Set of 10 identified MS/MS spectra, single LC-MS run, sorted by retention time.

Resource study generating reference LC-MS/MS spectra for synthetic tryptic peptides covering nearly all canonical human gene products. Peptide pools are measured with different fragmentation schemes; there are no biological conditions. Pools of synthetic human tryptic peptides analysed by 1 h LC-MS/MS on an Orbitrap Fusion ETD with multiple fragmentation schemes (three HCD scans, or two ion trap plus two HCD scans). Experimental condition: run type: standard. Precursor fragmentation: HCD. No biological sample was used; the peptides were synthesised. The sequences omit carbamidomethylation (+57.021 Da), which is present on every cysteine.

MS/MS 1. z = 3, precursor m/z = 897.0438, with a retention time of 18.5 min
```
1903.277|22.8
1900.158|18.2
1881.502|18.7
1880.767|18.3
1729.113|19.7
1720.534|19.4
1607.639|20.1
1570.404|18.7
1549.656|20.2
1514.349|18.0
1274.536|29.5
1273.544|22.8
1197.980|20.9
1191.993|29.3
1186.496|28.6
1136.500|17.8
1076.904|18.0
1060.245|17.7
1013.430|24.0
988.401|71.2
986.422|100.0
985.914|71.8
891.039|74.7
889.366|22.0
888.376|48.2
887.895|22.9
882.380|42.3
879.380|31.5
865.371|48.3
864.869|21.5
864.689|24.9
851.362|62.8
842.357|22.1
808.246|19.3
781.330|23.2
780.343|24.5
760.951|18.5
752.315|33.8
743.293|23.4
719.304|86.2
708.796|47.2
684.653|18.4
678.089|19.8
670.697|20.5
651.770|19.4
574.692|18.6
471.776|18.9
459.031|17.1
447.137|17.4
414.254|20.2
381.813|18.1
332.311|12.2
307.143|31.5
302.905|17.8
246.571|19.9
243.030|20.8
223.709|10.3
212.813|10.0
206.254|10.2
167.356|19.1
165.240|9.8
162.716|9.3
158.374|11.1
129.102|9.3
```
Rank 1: PPTTQQCEAKCDSPTPGDGPEECK - probable
Molecular formula: C107H169N31O44S3 | Share of listed intensity explained: 43% | Observed mass: 2688.110 Da
Annotated peaks: 129.10 (y1-H2O), 307.14 (y2), 708.80 (b12 2+), 719.30 (y6), 752.32 (b13 2+), 842.36 (b15-H2O 2+), 851.36 (b15 2+), 864.69 (y23 3+), 891.04 (precursor-H2O 3+), 985.91 (b18 2+), 986.42 (b18 2+ isotope), 988.40 (y9), 1013.43 (b9), 1186.50 (y11), 1191.99 (b22 2+), 1273.54 (y12)

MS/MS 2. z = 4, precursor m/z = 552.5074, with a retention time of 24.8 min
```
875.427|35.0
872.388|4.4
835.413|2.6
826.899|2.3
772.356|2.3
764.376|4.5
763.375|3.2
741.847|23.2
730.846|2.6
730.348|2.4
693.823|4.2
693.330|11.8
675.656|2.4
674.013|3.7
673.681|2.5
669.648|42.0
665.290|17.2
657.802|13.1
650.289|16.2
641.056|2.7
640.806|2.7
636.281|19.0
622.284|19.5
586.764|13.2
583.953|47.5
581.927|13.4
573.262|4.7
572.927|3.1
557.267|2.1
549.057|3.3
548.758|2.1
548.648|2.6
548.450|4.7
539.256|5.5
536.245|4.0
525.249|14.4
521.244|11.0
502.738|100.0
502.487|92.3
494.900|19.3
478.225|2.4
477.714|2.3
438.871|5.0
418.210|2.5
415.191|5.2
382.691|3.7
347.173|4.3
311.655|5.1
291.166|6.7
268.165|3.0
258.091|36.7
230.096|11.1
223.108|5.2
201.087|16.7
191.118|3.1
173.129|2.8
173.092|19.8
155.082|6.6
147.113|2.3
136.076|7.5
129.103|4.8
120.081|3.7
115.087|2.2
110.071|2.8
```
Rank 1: AEPCPGLPAAAMGRHGGGGGDSGK - confident
Molecular formula: C89H143N31O31S2 | Share of listed intensity explained: 75% | Observed mass: 2206.000 Da
Annotated peaks: 110.07 (imm(H)), 129.10 (y1-H2O), 147.11 (y1), 155.08 (internal-PG), 173.09 (a2), 201.09 (b2), 223.11 (y5-H2O 2+), 230.10 (internal-PC-CO), 258.09 (internal-PC), 268.17 (internal-PGL), 291.17 (y3), 415.19 (y14 3+), 438.87 (y15 3+), 478.23 (y21 4+), 494.90 (y17 3+), 502.49 (y22 4+), 502.74 (y22 4+ isotope), 521.24 (y12 2+), 525.25 (b16 3+), 583.95 (y20 3+), 586.76 (y13 2+), 622.28 (y14 2+), 657.80 (y15 2+), 669.65 (y22 3+), 741.85 (y17 2+), 826.90 (y19 2+), 875.43 (y20 2+)

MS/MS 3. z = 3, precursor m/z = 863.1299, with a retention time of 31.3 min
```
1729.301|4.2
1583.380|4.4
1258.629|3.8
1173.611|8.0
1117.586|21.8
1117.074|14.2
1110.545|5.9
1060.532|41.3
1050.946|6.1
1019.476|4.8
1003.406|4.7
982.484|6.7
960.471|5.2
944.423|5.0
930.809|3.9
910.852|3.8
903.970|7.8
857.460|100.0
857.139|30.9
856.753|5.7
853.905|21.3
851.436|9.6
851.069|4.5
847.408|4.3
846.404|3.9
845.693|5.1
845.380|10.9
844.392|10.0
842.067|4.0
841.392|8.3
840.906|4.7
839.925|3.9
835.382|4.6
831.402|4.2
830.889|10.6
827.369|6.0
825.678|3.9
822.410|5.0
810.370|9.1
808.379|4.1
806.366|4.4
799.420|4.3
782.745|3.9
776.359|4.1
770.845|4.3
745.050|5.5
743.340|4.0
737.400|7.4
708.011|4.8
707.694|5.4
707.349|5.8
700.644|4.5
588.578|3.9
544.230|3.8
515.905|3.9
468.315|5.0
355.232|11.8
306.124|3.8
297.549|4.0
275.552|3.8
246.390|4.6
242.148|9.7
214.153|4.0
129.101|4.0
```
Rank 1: QLILPTDKGVQHFQGSTPASAVHR - probable
Molecular formula: C114H183N35O34 | Share of listed intensity explained: 43% | Observed mass: 2586.368 Da
Annotated peaks: 214.15 (a2), 242.15 (b2), 355.23 (b3), 468.32 (b4), 737.40 (y7), 745.05 (y21 3+), 782.75 (y22 3+), 831.40 (y16-NH3 2+), 839.93 (y16 2+), 857.46 (precursor-NH3 3+), 903.97 (y17 2+), 1060.53 (y20 2+), 1110.55 (y11), 1117.07 (y21 2+), 1173.61 (y22 2+)

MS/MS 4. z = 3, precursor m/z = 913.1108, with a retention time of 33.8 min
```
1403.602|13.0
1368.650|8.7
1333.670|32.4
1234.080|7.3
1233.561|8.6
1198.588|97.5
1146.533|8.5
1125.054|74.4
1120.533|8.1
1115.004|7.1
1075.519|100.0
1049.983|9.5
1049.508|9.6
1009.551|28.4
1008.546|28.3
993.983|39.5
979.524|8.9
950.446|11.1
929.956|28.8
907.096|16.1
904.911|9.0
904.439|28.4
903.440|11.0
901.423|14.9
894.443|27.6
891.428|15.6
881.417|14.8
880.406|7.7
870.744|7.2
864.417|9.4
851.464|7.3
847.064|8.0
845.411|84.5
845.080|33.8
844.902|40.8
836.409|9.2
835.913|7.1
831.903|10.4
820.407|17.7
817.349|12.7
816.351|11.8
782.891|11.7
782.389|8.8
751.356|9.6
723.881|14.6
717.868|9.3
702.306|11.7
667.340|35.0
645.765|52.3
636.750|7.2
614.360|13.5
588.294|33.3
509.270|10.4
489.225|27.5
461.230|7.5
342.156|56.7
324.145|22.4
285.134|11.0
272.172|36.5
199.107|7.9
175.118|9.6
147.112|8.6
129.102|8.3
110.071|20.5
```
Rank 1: GFHFVYQAVPRTSSTQCSSVPEPR - probable
Molecular formula: C120H181N35O37S | Share of listed intensity explained: 61% | Observed mass: 2736.311 Da
Annotated peaks: 110.07 (imm(H)), 175.12 (y1), 272.17 (y2), 285.13 (internal-FH), 324.15 (b3-H2O), 342.16 (b3), 461.23 (a4), 489.23 (b4), 588.29 (b5), 667.34 (y6-NH3), 751.36 (b6), 844.90 (y15 2+), 845.08 (y22 3+), 845.41 (y22 3+ isotope), 894.44 (y16 2+), 907.10 (precursor-H2O 3+), 929.96 (y17 2+), 950.45 (b8), 993.98 (y18 2+), 1049.51 (b9), 1075.52 (y19 2+), 1120.53 (b20 2+), 1125.05 (y20 2+), 1198.59 (y21 2+)

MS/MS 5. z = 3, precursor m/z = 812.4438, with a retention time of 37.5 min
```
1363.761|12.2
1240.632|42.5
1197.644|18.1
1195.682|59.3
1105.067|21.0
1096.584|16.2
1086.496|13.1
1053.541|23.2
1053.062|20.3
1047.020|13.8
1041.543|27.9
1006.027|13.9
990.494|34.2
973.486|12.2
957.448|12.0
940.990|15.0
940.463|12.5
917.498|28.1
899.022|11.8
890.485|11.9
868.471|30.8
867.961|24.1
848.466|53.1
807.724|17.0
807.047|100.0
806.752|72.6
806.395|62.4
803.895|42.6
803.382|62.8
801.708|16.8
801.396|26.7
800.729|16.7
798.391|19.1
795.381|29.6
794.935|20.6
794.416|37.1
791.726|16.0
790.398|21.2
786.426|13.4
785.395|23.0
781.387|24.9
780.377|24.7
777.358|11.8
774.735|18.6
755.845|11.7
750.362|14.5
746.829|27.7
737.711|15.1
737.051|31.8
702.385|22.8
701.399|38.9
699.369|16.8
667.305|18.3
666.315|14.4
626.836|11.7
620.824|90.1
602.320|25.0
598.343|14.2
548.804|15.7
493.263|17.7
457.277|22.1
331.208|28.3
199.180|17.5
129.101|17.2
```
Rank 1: LLQAEGSRLAGVPASHFVGVDGVR - probable
Molecular formula: C107H175N33O32 | Share of listed intensity explained: 39% | Observed mass: 2434.310 Da
Annotated peaks: 199.18 (a2), 331.21 (y3), 493.26 (y9 2+), 548.80 (b11 2+), 598.34 (b12 2+), 602.32 (y6), 620.82 (y12 2+), 699.37 (b7), 701.40 (y7), 737.05 (y22 3+), 806.75 (precursor-NH3 3+), 848.47 (y8), 867.96 (b17 2+), 917.50 (b18 2+), 940.99 (y19 2+), 1053.06 (b21 2+), 1096.58 (y22-NH3 2+), 1105.07 (y22 2+), 1195.68 (b12), 1240.63 (y12), 1363.76 (b14)

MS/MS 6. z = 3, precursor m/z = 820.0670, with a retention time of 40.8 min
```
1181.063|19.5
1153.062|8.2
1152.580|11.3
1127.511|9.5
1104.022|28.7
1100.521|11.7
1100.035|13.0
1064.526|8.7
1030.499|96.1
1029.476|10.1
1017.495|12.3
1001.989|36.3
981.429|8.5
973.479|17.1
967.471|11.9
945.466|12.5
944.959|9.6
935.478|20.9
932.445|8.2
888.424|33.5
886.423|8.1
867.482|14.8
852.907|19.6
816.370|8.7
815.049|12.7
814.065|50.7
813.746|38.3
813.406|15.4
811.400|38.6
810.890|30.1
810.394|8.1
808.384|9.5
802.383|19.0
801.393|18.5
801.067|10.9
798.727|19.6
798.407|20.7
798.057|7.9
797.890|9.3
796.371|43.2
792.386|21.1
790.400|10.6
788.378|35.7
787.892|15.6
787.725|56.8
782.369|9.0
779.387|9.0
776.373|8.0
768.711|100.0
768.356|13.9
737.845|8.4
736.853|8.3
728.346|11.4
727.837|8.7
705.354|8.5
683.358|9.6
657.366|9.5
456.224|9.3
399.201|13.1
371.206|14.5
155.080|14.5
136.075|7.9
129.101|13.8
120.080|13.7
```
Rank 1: PGPFGGGLALGPAPRGTMNNNFCR - probable
Molecular formula: C106H164N34O30S2 | Share of listed intensity explained: 46% | Observed mass: 2457.179 Da
Annotated peaks: 120.08 (imm(F)), 155.08 (b2), 371.21 (a4), 399.20 (b4), 456.22 (b5), 683.36 (b8), 768.71 (y22 3+), 796.37 (y14 2+), 814.07 (precursor-H2O 3+), 852.91 (y15 2+), 867.48 (b10), 888.42 (y16 2+), 944.96 (y17 2+), 945.47 (y17 2+ isotope), 973.48 (y18 2+), 1001.99 (y19 2+), 1030.50 (y20 2+), 1104.02 (y21 2+), 1152.58 (y22 2+), 1181.06 (y23 2+)

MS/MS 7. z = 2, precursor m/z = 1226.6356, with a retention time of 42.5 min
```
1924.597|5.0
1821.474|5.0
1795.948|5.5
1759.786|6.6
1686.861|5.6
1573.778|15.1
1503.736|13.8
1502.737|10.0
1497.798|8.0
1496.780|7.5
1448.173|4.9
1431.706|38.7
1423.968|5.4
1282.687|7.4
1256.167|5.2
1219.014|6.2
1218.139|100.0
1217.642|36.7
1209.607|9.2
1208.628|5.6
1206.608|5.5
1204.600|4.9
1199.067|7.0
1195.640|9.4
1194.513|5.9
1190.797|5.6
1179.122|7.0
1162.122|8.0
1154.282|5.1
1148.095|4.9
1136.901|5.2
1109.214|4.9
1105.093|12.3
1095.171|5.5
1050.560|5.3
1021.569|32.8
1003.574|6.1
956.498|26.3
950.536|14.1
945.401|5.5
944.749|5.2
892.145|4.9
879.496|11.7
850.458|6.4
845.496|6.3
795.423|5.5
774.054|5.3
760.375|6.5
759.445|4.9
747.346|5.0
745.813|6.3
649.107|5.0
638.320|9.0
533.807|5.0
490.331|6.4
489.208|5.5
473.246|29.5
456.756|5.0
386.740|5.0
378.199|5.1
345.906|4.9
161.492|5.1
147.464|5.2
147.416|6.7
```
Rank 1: EGGPPSLKLAAPQSYPVTWPGSGR - probable
Molecular formula: C111H170N30O33 | Share of listed intensity explained: 58% | Observed mass: 2451.257 Da
Annotated peaks: 473.25 (y5), 638.32 (b7), 760.38 (y7), 879.50 (b9), 950.54 (b10), 956.50 (y9), 1021.57 (b11), 1105.09 (y21 2+), 1162.12 (y23 2+), 1217.64 (precursor-H2O 2+), 1218.14 (precursor-H2O 2+ isotope), 1431.71 (y13), 1496.78 (b15), 1502.74 (y14), 1503.74 (y14 isotope), 1573.78 (y15), 1686.86 (y16)

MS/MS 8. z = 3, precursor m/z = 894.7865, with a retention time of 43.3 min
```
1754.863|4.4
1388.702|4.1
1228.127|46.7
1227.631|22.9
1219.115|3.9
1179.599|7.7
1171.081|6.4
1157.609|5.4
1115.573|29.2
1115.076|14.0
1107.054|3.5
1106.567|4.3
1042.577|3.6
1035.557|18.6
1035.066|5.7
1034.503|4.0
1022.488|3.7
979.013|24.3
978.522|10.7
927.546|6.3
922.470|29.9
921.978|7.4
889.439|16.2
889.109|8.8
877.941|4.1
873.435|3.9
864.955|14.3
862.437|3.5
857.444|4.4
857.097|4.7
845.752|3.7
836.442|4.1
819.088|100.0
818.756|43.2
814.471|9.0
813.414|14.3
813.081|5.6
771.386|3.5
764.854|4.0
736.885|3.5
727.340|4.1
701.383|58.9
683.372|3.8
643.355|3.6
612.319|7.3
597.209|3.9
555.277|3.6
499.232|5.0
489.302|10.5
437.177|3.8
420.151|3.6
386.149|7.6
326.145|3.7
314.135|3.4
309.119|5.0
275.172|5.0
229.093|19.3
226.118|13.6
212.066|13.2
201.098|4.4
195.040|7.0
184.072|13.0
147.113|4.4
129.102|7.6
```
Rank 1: NNPQCLLNGSLGEKDDLIPDTLQK - confident
Molecular formula: C113H188N32O41S | Share of listed intensity explained: 72% | Observed mass: 2681.338 Da
Annotated peaks: 129.10 (y1-H2O), 147.11 (y1), 201.10 (a2), 212.07 (b2-NH3), 229.09 (b2), 275.17 (y2), 309.12 (b3-NH3), 314.14 (internal-PDT), 326.15 (b3), 386.15 (internal-PQC), 437.18 (b4-NH3), 489.30 (y4), 499.23 (internal-PQCL), 555.28 (internal-PDTLQ), 597.21 (b5-NH3), 612.32 (internal-PQCLL), 643.36 (y11 2+), 683.37 (y6-H2O), 701.38 (y6), 814.47 (y7), 818.76 (y22 3+), 819.09 (y22 3+ isotope), 836.44 (y15 2+), 864.96 (y16 2+), 889.11 (precursor-NH3 3+), 889.44 (precursor-NH3 3+ isotope), 921.98 (y17 2+), 927.55 (y8), 978.52 (y18 2+), 1035.07 (y19 2+), 1042.58 (y9), 1106.57 (y20-NH3 2+), 1115.08 (y20 2+), 1115.57 (y20 2+ isotope), 1157.61 (y10), 1219.12 (y22-NH3 2+), 1227.63 (y22 2+), 1228.13 (y22 2+ isotope)

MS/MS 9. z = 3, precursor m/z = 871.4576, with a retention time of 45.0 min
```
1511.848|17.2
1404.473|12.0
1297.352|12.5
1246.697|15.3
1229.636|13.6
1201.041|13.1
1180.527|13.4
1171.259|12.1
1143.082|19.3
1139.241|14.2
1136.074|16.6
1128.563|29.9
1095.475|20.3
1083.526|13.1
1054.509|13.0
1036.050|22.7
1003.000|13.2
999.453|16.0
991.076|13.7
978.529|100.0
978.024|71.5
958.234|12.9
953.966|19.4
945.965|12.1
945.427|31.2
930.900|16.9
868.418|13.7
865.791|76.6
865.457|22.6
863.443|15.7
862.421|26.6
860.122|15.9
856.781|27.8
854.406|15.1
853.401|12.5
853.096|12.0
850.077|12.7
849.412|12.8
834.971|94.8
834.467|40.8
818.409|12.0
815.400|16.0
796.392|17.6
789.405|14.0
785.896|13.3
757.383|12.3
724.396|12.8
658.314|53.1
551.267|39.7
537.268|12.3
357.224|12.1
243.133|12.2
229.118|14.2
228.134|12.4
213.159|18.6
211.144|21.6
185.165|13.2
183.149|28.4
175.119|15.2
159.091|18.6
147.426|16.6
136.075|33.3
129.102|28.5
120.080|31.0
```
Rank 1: VTRGEDTADRPPAPIYQVLGFGPR - probable
Molecular formula: C116H182N34O35 | Share of listed intensity explained: 42% | Observed mass: 2611.351 Da
Annotated peaks: 120.08 (imm(F)), 136.08 (imm(Y)), 175.12 (y1), 357.22 (b3), 551.27 (b10 2+), 658.31 (b6), 834.47 (y15 2+), 865.46 (precursor-H2O 3+), 865.79 (precursor-NH3 3+), 945.43 (b9), 978.02 (y18 2+), 978.53 (y18 2+ isotope), 1083.53 (b10-H2O), 1128.56 (y21 2+), 1246.70 (y11), 1511.85 (y14)

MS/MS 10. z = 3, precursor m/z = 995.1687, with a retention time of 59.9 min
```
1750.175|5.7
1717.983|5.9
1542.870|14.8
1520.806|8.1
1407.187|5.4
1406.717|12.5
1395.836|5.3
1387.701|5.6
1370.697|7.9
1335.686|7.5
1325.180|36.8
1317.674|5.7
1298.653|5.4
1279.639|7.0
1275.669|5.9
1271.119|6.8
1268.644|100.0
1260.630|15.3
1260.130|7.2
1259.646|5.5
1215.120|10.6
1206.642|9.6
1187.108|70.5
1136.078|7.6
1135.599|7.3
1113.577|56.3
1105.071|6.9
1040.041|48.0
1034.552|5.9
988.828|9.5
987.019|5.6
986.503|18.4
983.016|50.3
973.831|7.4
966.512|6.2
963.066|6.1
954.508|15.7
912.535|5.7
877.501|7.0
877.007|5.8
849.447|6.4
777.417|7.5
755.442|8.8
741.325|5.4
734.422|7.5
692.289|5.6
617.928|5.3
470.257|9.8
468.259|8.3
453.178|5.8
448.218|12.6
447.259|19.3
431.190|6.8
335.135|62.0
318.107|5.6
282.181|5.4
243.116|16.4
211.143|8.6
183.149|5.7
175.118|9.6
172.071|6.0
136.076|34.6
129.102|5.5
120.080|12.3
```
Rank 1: NGYIYFFNGPIQFEYSIWSNRIVR - probable
Molecular formula: C143H199N35O36 | Share of listed intensity explained: 66% | Observed mass: 2982.484 Da
Annotated peaks: 120.08 (imm(F)), 136.08 (imm(Y)), 172.07 (b2), 175.12 (y1), 183.15 (internal-PI-CO), 211.14 (internal-PI), 318.11 (b3-NH3), 335.14 (b3), 431.19 (b4-NH3), 448.22 (b4), 741.33 (b6-NH3), 849.45 (y13 2+), 954.51 (y15 2+), 983.02 (y16 2+), 1040.04 (y17 2+), 1105.07 (y18-NH3 2+), 1113.58 (y18 2+), 1187.11 (y19 2+), 1259.65 (y20-H2O 2+), 1260.13 (y20-NH3 2+), 1260.63 (y20-NH3 2+ isotope), 1268.64 (y20 2+), 1325.18 (y21 2+), 1406.72 (y22 2+)